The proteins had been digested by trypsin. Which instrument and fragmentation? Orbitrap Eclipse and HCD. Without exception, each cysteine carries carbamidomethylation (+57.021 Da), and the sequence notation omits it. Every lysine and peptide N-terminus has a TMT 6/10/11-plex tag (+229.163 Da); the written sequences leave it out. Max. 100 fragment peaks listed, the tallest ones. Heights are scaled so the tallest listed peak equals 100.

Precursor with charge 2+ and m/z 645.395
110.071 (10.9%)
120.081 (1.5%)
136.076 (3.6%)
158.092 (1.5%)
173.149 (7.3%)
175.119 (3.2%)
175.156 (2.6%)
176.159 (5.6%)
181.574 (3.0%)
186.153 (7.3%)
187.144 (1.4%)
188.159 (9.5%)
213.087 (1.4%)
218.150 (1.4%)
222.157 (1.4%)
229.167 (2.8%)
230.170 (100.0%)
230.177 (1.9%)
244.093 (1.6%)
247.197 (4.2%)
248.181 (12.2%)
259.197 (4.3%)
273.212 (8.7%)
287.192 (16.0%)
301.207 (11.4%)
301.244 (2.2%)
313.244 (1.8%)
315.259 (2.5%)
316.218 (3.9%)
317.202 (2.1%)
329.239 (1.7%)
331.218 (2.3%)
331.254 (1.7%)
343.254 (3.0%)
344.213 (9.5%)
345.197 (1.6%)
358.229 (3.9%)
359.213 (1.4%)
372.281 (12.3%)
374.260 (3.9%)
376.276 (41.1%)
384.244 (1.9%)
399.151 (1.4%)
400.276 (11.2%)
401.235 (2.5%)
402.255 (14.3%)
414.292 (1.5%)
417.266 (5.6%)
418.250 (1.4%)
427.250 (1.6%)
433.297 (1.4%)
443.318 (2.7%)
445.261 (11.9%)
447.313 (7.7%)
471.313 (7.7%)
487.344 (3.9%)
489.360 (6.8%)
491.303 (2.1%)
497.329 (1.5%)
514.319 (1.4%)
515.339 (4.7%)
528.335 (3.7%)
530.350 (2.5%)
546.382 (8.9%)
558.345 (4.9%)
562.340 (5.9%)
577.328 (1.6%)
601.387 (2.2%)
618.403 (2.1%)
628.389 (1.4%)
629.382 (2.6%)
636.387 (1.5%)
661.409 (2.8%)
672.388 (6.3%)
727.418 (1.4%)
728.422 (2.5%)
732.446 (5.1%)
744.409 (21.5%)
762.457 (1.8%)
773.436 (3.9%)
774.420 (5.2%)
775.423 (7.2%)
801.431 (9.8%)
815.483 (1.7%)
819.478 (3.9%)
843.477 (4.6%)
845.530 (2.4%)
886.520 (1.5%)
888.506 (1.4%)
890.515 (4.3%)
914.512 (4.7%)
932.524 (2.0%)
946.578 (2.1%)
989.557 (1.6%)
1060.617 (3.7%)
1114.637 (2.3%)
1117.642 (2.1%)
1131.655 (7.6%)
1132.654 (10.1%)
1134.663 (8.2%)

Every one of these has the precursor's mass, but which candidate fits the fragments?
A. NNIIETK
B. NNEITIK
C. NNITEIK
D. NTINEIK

Choice D, NTINEIK.

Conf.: 0.98
Ions assigned:
230.170: tag ion
316.218: a1+
344.213: b1+
376.276: y1+
417.266: a2+
427.250: b2-H2O+
445.261: b2+
489.360: y2+
530.350: a3+
558.345: b3+
618.403: y3+
636.387: precursor-H2O++
672.388: b4+
732.446: y4+
773.436: a5+
801.431: b5+
845.530: y5+
886.520: a6+
914.512: b6+
946.578: y6+